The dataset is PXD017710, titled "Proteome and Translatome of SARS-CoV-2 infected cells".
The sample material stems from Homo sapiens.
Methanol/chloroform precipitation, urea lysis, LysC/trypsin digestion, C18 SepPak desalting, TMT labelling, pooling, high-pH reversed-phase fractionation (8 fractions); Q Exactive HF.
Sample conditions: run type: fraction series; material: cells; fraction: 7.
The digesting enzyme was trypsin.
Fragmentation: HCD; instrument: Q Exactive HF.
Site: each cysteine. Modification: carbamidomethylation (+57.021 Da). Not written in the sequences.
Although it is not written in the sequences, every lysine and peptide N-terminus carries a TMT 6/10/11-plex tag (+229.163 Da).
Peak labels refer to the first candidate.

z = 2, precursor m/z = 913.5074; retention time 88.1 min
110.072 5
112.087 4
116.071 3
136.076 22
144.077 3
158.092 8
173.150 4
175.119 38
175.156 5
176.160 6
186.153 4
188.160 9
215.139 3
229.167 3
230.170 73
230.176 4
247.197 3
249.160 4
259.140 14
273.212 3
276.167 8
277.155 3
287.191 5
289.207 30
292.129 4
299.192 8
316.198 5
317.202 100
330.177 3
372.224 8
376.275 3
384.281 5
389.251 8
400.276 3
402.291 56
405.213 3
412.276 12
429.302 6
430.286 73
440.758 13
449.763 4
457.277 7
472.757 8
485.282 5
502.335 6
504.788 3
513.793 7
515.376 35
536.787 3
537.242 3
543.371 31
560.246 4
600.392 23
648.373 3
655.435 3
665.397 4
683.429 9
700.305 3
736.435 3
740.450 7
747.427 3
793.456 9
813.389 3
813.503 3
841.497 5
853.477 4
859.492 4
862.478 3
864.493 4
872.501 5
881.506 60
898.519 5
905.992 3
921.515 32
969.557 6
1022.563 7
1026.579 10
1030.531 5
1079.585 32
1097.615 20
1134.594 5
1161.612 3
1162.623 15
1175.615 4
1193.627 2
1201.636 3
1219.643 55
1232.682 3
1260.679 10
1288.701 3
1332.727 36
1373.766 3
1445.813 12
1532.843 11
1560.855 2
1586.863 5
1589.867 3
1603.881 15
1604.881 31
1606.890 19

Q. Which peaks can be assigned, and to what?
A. y1 +R (175.119), y2 +T (276.167), y3 +L (389.251), y4 +I (502.335), y5 +Y (665.397), y6 +A (736.435), y7 +G (793.456), y8 +A (864.493), y9 +G (921.515), y10 +T (1022.563), y11 +G (1079.585), b1 +S (317.202), b2 +I (430.286), b3 +I (543.371), b4 +G (600.392), b5 +M(+15.99) (747.427), b11 (1161.612), y1-NH3 (158.092), y2-NH3 (259.140), y3-NH3 (372.224), y5-NH3 (648.373), y12-CH4SO (1162.623), y13-CH4SO (1219.643), y14-CH4SO (1332.727), y15-CH4SO (1445.813), b2-H2O (412.276), b5-CH4SO (683.429), b6-CH4SO (740.450), b7-CH4SO (841.497), b8-CH4SO (898.519), b9-CH4SO (969.557), b10-CH4SO (1026.579), b11-CH4SO (1097.615), b12-CH4SO (1260.679), b13-CH4SO (1373.766), b14-H2O (1532.843), a1 (289.207), a2 (402.291), a3 (515.376), prec-CH4SO 2+ (881.506), LT internal (215.139), YI-CO internal (249.160), YI internal (277.155), GAY internal (292.129), GAYI internal (405.213), R-NH3 immonium (112.087), Y immonium (136.076), intact tag (230.170)

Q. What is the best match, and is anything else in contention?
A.
1. SIIGM(+15.99)GTGAGAYILTR (0.99)

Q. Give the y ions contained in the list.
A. y1, y2, y3, y4, y5, y6, y7, y8, y9, y10 and y11.

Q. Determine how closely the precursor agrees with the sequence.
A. Calculated m/z 913.5058 implies an error of +1.7 ppm.

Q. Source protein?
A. Protein NDRG1 (NDRG1, Q92597), residues 133 to 148.

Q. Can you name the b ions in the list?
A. b1, b2, b3, b4, b5 and b11.